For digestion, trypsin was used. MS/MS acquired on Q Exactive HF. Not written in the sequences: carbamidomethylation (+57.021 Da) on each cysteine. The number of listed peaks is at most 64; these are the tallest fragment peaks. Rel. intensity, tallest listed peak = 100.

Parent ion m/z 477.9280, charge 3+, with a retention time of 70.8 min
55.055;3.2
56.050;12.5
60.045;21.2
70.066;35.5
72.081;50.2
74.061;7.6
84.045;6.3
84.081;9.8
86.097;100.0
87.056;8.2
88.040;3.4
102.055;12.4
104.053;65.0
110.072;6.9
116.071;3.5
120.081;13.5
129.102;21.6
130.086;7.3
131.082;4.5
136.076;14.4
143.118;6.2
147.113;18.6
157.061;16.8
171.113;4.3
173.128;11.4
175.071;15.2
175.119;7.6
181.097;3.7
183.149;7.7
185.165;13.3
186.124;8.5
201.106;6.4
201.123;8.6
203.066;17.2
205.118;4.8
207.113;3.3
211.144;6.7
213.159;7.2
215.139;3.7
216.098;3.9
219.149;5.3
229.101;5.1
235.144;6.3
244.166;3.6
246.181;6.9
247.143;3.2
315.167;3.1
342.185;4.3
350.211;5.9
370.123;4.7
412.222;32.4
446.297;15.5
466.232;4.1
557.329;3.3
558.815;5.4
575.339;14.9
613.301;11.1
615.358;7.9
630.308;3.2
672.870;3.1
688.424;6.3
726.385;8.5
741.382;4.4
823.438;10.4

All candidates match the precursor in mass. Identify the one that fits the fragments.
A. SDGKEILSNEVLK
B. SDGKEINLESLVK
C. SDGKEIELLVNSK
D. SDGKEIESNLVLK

Answer: B
Matched b and y ions stand at 6 for A, 10 for B, 6 for C and 6 for D.

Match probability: 0.99
Identified fragments:
86.10  imm(L/I)
72.08  imm(V)
129.10  y1-H2O
60.05  a1
147.11  y1
203.07  b2
446.30  y4
175.07  a2
575.34  y5
102.06  imm(E)
84.08  imm(K-NH3)
87.06  imm(N)
615.36  y11++
74.06  y1++
130.09  y1-NH3
246.18  y2
688.42  y6
84.05  imm(E-H2O)
215.14  y4-NH3++
88.04  imm(D)
557.33  y5-H2O
630.31  b6
672.87  y12++
315.17  int GKE
Probably co-isolated: MPLFMSTK [z=2] - b2 229.10, b3 342.19, y4 466.23, y5 613.30, y6 726.39, y7 823.44